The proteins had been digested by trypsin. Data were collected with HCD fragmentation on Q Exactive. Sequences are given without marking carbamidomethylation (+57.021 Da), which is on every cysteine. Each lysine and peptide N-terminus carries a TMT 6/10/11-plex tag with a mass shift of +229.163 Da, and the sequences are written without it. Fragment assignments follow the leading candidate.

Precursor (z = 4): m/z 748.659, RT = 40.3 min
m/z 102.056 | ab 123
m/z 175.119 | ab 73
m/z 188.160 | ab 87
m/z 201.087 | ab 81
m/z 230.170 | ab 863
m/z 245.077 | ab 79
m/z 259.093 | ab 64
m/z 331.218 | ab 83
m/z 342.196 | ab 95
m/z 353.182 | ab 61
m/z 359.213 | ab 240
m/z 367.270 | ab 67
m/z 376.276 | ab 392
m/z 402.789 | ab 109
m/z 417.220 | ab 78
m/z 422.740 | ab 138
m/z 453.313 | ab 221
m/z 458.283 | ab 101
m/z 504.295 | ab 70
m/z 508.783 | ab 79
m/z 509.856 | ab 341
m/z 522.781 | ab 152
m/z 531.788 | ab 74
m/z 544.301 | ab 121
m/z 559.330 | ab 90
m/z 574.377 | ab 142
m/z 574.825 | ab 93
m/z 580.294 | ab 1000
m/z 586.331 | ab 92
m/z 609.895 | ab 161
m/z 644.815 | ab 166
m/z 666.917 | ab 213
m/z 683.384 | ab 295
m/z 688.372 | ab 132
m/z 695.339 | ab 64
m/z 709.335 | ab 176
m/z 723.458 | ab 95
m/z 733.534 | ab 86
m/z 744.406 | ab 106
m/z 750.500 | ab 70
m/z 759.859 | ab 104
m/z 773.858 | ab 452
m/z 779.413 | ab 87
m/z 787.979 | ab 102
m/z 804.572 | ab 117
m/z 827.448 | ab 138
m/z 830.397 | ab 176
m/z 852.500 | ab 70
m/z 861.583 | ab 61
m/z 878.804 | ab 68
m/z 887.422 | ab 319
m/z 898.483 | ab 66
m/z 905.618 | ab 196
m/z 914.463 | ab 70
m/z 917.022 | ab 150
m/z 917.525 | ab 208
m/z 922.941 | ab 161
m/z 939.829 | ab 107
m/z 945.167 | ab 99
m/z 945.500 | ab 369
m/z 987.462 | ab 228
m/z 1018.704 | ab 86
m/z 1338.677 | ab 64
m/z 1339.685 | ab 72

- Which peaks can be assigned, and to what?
  376.276 -> y_1 +K, 733.534 -> y_2 +K, 367.270 -> y_2++, 804.572 -> y_3 +A, 402.789 -> y_3++, 905.618 -> y_4 +T, 453.313 -> y_4++, 1018.704 -> y_5 +L, 509.856 -> y_5++, 574.377 -> y_6++ +E, 609.895 -> y_7++ +A, 666.917 -> y_8++ +N, 723.458 -> y_9++ +I, 787.979 -> y_10++ +E, 852.500 -> y_11++ +E, 917.022 -> y_12++ +E, 359.213 -> b_1 +E, 458.283 -> b_2 +V, 559.330 -> b_3 +T, 688.372 -> b_4 +E, 422.740 -> b_5++ +R, 522.781 -> b_7++ +AE, 580.294 -> b_8++ +D, 644.815 -> b_9++ +E, 709.335 -> b_10++ +E, 773.858 -> b_11++ +E, 830.397 -> b_12++ +I, 887.422 -> b_13++ +N, 922.941 -> b_14++ +A, 987.462 -> b_15++ +E, 827.448 -> b_5-NH3, 898.483 -> b_6-NH3, 331.218 -> a_1, 744.406 -> precursor-NH3++++, 201.087 -> internal-AE, 245.077 -> internal-ED, 259.093 -> internal-EE, 102.056 -> E immonium, 230.170 -> tag ion, 917.525 -> y_12++ iso1

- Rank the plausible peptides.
  EVTERAEDEEEINAELTAKK
Match probability: 0.99

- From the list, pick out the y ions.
  y1, y2, y3, y4, y5, y6, y7, y8, y9, y10, y11 and y12.

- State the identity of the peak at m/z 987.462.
  m/z 987.462 is labelled b_15++, which refers to the first 15 residues (EVTERAEDEEEINAE), charge 2+.

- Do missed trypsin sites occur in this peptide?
  The number of missed sites is 2: after R5 and K19.